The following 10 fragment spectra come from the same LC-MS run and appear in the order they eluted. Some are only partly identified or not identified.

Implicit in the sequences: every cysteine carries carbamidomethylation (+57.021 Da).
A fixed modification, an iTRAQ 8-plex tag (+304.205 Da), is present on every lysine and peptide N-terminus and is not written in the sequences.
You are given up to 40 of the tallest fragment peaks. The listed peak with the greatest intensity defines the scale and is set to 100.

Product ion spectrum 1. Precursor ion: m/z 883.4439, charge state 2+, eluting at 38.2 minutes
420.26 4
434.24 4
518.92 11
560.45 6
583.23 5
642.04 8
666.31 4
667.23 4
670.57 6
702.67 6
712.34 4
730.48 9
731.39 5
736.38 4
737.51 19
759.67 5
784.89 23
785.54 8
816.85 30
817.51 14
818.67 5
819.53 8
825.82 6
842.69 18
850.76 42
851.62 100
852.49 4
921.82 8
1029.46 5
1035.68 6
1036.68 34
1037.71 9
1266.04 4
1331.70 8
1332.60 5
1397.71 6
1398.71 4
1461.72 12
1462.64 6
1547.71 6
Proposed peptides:
- KLADM(ox)YGGGDD	secure
PTMs: oxidation on M5
Assigned peaks: 850.76: b2+, 1036.68: b4+, 816.85: b10++, 737.51: b1+, 730.48: y7+, 1037.71: b4+ 13C, 921.82: b3+, 702.67: b7++, 583.23: y6+, 731.39: y7+ 13C, 1029.46: y10+, 759.67: b9++, 712.34: y7-H2O+, 420.26: y5+

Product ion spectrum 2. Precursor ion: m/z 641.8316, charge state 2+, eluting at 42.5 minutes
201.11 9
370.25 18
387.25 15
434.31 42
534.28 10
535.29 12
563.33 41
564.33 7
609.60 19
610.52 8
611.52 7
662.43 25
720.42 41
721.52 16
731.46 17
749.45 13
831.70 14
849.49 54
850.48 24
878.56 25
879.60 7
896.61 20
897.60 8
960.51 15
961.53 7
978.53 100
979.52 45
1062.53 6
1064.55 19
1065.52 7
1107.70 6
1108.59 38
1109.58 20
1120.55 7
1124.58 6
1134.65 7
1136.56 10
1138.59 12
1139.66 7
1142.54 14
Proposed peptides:
- EEVSFPDR	secure
PTMs: only the fixed ones
Assigned peaks: 849.49: y7+, 434.31: b1+, 720.42: y6+, 563.33: b2+, 1108.59: b7+, 878.56: b5-H2O+, 662.43: b3+, 850.48: y7+ 13C, 1109.58: b7+ 13C, 896.61: b5+, 370.25: y3-NH3+, 731.46: b4-H2O+, 721.52: y6+ 13C, 387.25: y3+, 749.45: b4+, 535.29: a2+, 534.28: y4+, 897.60: b5+ 13C, 564.33: b2+ 13C, 879.60: b5-H2O+ 13C

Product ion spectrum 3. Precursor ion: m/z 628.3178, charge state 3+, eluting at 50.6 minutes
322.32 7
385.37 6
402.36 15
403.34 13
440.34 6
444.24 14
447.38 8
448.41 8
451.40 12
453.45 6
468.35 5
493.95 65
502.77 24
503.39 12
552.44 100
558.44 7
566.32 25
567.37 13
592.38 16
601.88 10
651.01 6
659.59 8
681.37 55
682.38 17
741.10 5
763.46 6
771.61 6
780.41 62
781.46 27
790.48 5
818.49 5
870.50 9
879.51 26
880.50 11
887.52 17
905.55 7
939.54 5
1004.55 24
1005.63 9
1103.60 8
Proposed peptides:
- SEAPESVVVDYNNR	secure
PTMs: only the fixed ones
Assigned peaks: 552.44: b8++, 493.95: b7-H2O++, 780.41: y6+, 681.37: y5+, 781.46: y6+ 13C, 879.51: y7+, 566.32: y4+, 502.77: b7++, 1004.55: b7+, 887.52: b6-H2O+, 682.38: y5+ 13C, 592.38: b3+, 567.37: y4+ 13C, 880.50: y7+ 13C, 601.88: b9++, 1005.63: b7+ 13C, 659.59: b10++, 1103.60: b8+, 905.55: b6+, 763.46: y6-NH3+, 440.34: y7++, 818.49: b5+, 741.10: b11++, 790.48: a5+

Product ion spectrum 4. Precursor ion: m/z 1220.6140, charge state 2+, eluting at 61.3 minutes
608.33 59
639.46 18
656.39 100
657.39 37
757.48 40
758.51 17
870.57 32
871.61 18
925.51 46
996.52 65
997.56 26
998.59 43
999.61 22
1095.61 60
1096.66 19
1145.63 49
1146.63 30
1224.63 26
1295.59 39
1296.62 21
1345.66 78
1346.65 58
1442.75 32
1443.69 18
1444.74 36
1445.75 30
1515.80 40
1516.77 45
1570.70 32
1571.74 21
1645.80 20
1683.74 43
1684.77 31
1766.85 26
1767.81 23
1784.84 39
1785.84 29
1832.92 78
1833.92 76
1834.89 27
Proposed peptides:
- TSDSTEAVEAFQLTPQQQR	secure
PTMs: only the fixed ones
Assigned peaks: 656.39: y5+, 1832.92: y16+, 1345.66: y11+, 1833.92: y16+ 13C, 996.52: b7+, 1095.61: b8+, 608.33: b3+, 1346.65: y11+ 13C, 1145.63: y9+, 925.51: b6+, 1516.77: y13+ 13C, 1683.74: b13+, 998.59: y8+, 1515.80: y13+, 757.48: y6+, 1295.59: b10+, 1784.84: b14+, 657.39: y5+ 13C, 1444.74: y12+, 870.57: y7+, 1570.70: b12+, 1442.75: b11+, 1684.77: b13+ 13C, 1146.63: y9+ 13C, 1445.75: y12+ 13C, 1785.84: b14+ 13C, 997.56: b7+ 13C, 1766.85: b14-H2O+, 1224.63: b9+, 1767.81: b14-H2O+ 13C, 999.61: y8+ 13C, 1296.62: b10+ 13C, 1571.74: b12+ 13C, 1096.66: b8+ 13C, 1443.69: b11+ 13C, 871.61: y7+ 13C, 758.51: y6+ 13C

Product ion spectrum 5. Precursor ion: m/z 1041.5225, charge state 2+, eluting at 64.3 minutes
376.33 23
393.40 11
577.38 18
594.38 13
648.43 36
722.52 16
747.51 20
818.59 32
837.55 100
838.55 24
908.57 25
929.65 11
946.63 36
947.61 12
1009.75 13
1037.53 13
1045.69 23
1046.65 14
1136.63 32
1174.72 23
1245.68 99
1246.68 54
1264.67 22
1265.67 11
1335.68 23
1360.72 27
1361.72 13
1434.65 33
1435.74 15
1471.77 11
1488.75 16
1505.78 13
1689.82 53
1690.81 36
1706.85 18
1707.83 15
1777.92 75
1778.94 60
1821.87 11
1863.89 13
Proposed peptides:
- SPVFSFSPEPGVGDEAR	favoured
Assigned peaks: 1689.82: b14-H2O+, 1690.81: y16+, 1264.67: b9-H2O+, 929.65: y9+, 1265.67: b9-H2O+ 13C

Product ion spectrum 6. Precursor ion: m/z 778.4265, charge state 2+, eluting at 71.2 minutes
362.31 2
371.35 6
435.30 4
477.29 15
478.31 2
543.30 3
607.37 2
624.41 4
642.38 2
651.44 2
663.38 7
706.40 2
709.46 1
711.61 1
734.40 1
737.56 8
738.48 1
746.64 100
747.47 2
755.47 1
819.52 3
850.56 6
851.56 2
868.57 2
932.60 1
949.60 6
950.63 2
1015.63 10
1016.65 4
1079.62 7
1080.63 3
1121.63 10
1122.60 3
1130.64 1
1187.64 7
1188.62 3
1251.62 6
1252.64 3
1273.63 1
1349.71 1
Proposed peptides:
- GDFILVGDLM(ox)R	secure
PTMs: oxidation on M10
Assigned peaks: 477.29: b2+, 1121.63: b8+, 737.56: b4+, 1079.62: y9+, 850.56: b5+, 949.60: b6+, 624.41: b3+, 435.30: y3+, 1080.63: y9+ 13C, 1122.60: b8+ 13C, 819.52: y7+, 607.37: y5+, 950.63: b6+ 13C, 362.31: b1+, 478.31: b2+ 13C, 851.56: b5+ 13C, 738.48: b4+ 13C

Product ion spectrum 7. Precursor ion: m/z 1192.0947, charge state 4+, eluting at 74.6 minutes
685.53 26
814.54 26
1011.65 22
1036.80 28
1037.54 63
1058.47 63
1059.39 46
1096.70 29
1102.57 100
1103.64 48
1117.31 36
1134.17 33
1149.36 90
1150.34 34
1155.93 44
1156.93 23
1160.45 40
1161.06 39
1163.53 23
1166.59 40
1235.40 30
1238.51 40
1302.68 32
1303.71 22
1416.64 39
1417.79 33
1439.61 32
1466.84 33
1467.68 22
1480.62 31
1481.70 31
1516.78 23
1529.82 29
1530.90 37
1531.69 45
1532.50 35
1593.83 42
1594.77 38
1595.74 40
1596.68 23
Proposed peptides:
- M(ox)NLSEEVDLEDYVARPDKISGADINSICQESGM(ox)LAVR	uncertain
Assigned peaks: 1149.36: b17++, 1058.47: b23+++, 1593.83: y14+, 1166.59: y10+, 1238.51: b8+, 1594.77: y14+ 13C, 1134.17: b25+++, 1481.70: y13+ 13C, 1480.62: y13+, 1235.40: y20++

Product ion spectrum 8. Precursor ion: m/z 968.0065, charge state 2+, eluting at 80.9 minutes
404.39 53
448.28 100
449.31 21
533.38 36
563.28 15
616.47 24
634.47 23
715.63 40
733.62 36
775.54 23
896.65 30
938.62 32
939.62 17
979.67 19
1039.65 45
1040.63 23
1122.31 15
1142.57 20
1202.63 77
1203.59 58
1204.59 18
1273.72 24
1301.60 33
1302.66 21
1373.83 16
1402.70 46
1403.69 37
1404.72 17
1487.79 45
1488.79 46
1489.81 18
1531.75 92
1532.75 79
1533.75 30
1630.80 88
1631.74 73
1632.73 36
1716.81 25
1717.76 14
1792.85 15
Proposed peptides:
- VETVYTYLVDGESR	secure
PTMs: only the fixed ones
Assigned peaks: 448.28: y4+, 1531.75: y13+, 1532.75: y13+ 13C, 1202.63: y10+, 1203.59: y10+ 13C, 404.39: b1+, 1488.79: b10+ 13C, 1402.70: y12+, 1039.65: y9+, 1487.79: b10+, 1403.69: y12+ 13C, 533.38: b2+, 733.62: b4+, 1301.60: y11+, 938.62: y8+, 896.65: b5+, 616.47: b3-H2O+, 1273.72: b8+, 634.47: b3+, 1040.63: y9+ 13C, 775.54: y7+, 449.31: y4+ 13C, 1302.66: y11+ 13C, 1142.57: b7-H2O+, 979.67: b6-H2O+, 939.62: y8+ 13C, 563.28: y5+

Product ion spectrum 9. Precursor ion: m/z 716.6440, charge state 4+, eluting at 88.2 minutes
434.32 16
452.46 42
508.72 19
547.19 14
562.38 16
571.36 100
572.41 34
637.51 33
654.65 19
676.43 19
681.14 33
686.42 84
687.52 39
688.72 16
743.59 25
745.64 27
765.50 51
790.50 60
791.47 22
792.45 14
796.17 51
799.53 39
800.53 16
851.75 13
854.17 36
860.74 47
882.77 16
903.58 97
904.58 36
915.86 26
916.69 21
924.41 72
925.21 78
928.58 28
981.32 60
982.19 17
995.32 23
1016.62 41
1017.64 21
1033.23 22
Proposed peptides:
- ELENIIQETEKELDPEGLR	secure
PTMs: only the fixed ones
Assigned peaks: 571.36: y5+, 903.58: b5+, 686.42: y6+, 924.41: y13++, 790.50: b4+, 981.32: y14++, 796.17: y11++, 860.74: y12++, 1016.62: b6+, 687.52: y6+ 13C, 799.53: y7+, 904.58: b5+ 13C, 572.41: y5+ 13C, 681.14: y9++, 928.58: y8+, 745.64: y10++, 743.59: b10-H2O++, 1033.23: b12++, 791.47: b4+ 13C, 1017.64: b6+ 13C, 676.43: b3+, 654.65: y14+++, 434.32: b1+, 800.53: y7+ 13C, 851.75: y12-H2O++

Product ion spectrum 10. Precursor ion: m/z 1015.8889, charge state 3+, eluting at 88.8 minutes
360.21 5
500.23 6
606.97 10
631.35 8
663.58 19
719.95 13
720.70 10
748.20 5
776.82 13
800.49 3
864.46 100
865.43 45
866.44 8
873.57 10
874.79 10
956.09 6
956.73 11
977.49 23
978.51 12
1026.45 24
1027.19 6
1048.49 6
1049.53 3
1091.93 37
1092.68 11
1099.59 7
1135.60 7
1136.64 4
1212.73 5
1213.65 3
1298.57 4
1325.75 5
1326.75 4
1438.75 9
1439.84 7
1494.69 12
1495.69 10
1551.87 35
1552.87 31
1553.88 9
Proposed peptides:
- SLGPDVPELIILPVYSALPSEM(ox)QTR	secure
PTMs: oxidation on M22
Assigned peaks: 864.46: y7+, 865.43: y7+ 13C, 1091.93: b18++, 1551.87: b12+, 1552.87: b12+ 13C, 1026.45: b17-H2O++, 977.49: y8+, 663.58: b10++, 719.95: b11++, 776.82: b12++, 978.51: y8+ 13C, 1494.69: y13+, 873.57: b6+, 606.97: b9++, 1495.69: y13+ 13C, 1438.75: b11+, 631.35: a4+, 1439.84: b11+ 13C, 1135.60: y10+, 1099.59: b8+, 956.09: b15++, 1048.49: y9+, 1325.75: b10+, 748.20: y13++, 1212.73: b9+, 1298.57: y11+, 1326.75: b10+ 13C, 1213.65: b9+ 13C, 1049.53: y9+ 13C

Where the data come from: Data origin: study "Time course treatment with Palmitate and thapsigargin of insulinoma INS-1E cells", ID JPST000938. The sample originates from Rattus rattus. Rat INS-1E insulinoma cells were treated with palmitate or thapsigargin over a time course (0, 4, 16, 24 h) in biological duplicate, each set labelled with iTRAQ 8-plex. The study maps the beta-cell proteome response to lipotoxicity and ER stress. The sample: material: INS-1E insulinoma cells; strain: INS-1E. Protein digestion was performed with trypsin. MS2 spectra: CID, acquired on LTQ Orbitrap Velos. Fragment masses are of low resolution, good to about 0.5 m/z.